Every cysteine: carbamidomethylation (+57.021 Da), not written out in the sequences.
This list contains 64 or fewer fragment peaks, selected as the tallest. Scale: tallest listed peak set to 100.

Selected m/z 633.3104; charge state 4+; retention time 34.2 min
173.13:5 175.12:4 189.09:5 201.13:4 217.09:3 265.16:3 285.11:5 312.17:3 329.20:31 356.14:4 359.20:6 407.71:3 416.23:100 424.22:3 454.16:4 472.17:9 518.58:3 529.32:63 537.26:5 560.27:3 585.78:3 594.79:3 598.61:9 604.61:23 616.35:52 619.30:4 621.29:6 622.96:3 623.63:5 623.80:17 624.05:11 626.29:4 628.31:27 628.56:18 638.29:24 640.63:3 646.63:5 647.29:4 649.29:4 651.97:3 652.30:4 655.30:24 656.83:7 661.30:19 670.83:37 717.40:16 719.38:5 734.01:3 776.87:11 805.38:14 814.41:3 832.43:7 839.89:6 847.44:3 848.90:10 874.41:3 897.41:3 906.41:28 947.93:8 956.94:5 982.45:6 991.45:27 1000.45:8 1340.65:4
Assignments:
- 175.12: y1
Sequence: (ac)-TCMIATISPGISSCEYTLNTLR
ID confidence: about even

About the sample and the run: Species: Homo sapiens. Protein digestion was performed with trypsin. Fragmented using HCD.